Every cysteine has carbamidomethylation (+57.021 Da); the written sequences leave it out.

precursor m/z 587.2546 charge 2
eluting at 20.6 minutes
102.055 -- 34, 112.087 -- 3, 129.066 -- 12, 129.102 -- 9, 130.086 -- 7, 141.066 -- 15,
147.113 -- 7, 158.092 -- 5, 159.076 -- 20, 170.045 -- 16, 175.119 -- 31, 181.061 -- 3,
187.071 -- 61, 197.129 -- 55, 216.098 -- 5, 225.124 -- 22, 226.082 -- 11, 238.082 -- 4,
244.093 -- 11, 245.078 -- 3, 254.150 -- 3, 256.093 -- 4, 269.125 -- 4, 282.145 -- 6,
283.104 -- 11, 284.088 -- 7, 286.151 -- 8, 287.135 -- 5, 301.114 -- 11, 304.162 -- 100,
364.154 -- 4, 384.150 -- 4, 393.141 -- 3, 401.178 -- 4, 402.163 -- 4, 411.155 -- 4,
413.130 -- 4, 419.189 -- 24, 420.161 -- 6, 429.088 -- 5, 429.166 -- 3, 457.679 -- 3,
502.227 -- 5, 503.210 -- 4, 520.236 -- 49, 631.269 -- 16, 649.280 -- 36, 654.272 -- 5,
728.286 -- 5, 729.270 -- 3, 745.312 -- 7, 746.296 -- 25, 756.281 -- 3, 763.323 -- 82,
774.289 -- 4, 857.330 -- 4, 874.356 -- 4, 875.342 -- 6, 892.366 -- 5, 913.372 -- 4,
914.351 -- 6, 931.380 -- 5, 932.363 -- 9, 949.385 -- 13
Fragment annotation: 175.119: y1 +R | 304.162: y2 +E | 419.189: y3 +D | 520.236: y4 +T | 649.280: y5 +E | 763.323: y6 +N | 892.366: y7 +E | 949.385: y8 +G | 225.124: b2 +(pyro)-QI | 282.145: b3 +G | 654.272: b6 +ENE | 158.092: y1-NH3 | 286.151: y2-H2O | 287.135: y2-NH3 | 401.178: y3-H2O | 402.163: y3-NH3 | 502.227: y4-H2O | 503.210: y4-NH3 | 631.269: y5-H2O | 745.312: y6-H2O | 746.296: y6-NH3 | 874.356: y7-H2O | 875.342: y7-NH3 | 931.380: y8-H2O | 932.363: y8-NH3 | 197.129: a2 | 254.150: a3 | 159.076: internal GE-CO | 187.071: internal GE | 216.098: internal EN-CO | 226.082: internal EN-H2O | 244.093: internal EN | 245.078: internal DE | 283.104: internal GEN-H2O | 301.114: internal GEN | 102.055: immonium E | 112.087: immonium R-NH3
Assignment: (pyro)-QIGENETDER
Match probability: 0.99
Modifications: cyclisation to pyroglutamate on the N-terminus
Formula: C46H72N14O22
Calculated mass: 1172.4946 Da
Error: +0.1 ppm
Explained intensity: 82%
Cleavages seen: 8 of 9
Measured neutral mass: 1172.495 Da

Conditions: Organism(s): Homo sapiens. Digestion of the proteins employed trypsin. Ions fragmented via HCD.